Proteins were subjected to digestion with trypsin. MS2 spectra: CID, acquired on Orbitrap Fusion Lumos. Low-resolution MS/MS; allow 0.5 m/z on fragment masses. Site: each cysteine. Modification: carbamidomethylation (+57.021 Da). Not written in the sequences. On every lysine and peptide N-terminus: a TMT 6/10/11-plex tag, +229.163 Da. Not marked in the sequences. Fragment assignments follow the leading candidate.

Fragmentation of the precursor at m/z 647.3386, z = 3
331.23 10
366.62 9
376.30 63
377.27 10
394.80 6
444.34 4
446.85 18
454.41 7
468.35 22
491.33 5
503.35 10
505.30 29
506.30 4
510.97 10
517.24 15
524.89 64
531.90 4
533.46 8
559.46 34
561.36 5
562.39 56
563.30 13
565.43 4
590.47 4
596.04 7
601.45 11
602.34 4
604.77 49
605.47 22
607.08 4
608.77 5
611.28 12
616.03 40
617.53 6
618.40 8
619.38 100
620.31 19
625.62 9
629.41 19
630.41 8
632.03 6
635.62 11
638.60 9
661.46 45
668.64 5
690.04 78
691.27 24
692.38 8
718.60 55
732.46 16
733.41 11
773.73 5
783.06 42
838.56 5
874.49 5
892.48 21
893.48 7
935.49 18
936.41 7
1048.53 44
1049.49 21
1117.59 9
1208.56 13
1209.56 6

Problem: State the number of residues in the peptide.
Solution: Its length is 13 residues.

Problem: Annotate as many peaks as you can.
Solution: y4 619.38, b10^2 690.04, b7^2 524.89, y1 376.30, y3 562.39, b11^2 718.60, b8^2 604.77, b9^2 661.46, b7 1048.53, b12^2 783.06, y2 505.30, b6^2 468.35, b7 iso1 1049.49, y6 892.48, y4 iso1 620.31, b6 935.49, y6^2 446.85, y5 732.46, y3 iso1 563.30, b8 1208.56, y4-18 601.45, a3 or y7^2 503.35, y1 iso1 377.27, y9^2 625.62, y6 iso1 893.48, b6 iso1 936.41, b8 iso1 1209.56, y6-18 874.49, y2 iso1 506.30, b2 444.34

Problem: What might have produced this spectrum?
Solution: VDSCPFICLGGEK
Conf.: near certain